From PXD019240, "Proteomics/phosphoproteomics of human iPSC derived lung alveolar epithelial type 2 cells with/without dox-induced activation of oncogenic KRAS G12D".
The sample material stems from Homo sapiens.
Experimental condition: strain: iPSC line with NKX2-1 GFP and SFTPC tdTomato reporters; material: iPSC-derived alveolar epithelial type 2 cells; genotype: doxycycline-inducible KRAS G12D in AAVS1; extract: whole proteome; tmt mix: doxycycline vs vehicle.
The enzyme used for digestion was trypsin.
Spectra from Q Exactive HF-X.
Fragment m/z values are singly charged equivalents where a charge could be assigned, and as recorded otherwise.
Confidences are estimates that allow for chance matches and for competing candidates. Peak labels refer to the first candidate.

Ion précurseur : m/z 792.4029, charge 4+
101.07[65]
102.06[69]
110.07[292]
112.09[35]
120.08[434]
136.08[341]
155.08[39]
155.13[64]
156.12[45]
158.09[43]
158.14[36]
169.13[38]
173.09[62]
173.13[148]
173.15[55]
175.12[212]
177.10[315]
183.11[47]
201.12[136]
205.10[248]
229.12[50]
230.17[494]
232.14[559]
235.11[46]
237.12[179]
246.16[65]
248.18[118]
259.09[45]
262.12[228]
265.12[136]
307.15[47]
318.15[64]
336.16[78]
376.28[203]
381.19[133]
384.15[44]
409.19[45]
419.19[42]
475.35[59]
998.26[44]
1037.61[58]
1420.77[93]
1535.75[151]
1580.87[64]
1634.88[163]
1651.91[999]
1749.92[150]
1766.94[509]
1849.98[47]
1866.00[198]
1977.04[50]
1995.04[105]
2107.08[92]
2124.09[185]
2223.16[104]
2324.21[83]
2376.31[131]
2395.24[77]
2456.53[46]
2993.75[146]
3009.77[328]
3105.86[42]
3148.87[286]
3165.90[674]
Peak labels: 102.06 -> E immonium; 110.07 -> H immonium; 112.09 -> R-17 immonium; 120.08 -> F immonium; 136.08 -> Y immonium; 155.08 -> AT-18 internal; 158.09 -> y1-17; 173.09 -> AT internal; 173.13 -> VT-28 internal; 175.12 -> y1; 177.10 -> a2; 183.11 -> VT-18 internal; 201.12 -> VT internal; 205.10 -> b2; 229.12 -> VE internal; 230.17 -> tag ion; 232.14 -> y2; 235.11 -> YA internal; 237.12 -> TY-28 internal; 259.09 -> EE internal; 262.12 -> b3; 265.12 -> TY internal; 318.15 -> TYA-18 internal; 336.16 -> TYA internal; 381.19 -> a4; 409.19 -> b4; 1037.61 -> y7; 1580.87 -> y12; 1634.88 -> y13-17; 1651.91 -> y13; 1749.92 -> y14-17; 1766.94 -> y14; 1866.00 -> y15; 1977.04 -> y16-18; 1995.04 -> y16; 2107.08 -> y17-17; 2124.09 -> y17; 2223.16 -> y18; 2324.21 -> y19; 2395.24 -> y20
Suggested sequence: GFGFVTYATVEEVDAAMNARPHK(+229.16)VDGR
Estimated probability: 99%
Not ruled out: none close
Modified residues: a TMT 6/10/11-plex tag on K23
Formula: C137[13C]4H217N38[15N]O42S
Error: -1.4 ppm
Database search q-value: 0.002
Measured neutral mass: 3165.582 Da
Residues the ladder does not order: G1-F2, V5-Y7, A16-R20, P21-D25